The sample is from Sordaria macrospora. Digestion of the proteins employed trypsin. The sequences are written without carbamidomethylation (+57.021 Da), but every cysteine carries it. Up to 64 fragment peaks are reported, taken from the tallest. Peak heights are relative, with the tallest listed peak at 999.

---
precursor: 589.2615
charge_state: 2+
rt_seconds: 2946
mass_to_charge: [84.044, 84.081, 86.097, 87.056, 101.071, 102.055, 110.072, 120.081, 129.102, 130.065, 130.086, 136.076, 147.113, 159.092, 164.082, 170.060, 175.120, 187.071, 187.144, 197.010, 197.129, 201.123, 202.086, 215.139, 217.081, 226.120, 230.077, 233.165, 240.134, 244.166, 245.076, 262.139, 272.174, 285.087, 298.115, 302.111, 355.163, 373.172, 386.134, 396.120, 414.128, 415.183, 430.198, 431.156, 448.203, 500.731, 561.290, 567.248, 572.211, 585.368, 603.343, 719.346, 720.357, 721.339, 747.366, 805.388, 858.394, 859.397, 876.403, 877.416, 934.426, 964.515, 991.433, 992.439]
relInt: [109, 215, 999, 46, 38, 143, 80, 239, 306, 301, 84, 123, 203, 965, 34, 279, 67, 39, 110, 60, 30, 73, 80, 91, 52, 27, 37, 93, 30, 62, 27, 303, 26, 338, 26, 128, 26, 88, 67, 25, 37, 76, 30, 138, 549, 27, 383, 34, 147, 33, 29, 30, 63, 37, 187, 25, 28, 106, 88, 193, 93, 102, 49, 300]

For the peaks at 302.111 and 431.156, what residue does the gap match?
The residue mass of glutamate (E) is 129.043, which matches the gap of 129.045.

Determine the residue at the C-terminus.
That is lysine (K).

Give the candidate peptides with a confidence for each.
  WDEWLGEDK - near certain, 99%

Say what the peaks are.
84.044 = imm(E-H2O) | 84.081 = imm(K-NH3) | 86.097 = imm(L/I) | 102.055 = imm(E) | 129.102 = y1-H2O | 130.086 = y1-NH3 | 147.113 = y1 | 159.092 = imm(W) | 187.071 = internal GE | 217.081 = internal DE-CO | 245.076 = internal DE | 262.139 = y2 | 302.111 = b2 | 373.172 = y3-H2O | 415.183 = internal LGED | 430.198 = y4-H2O | 431.156 = b3 | 448.203 = y4 | 561.290 = y5 | 747.366 = y6 | 858.394 = y7-H2O | 876.403 = y7 | 991.433 = y8

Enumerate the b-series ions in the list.
b2 and b3.

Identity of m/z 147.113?
Peak m/z 147.113 -> y1: the last residue (K), charge 1+.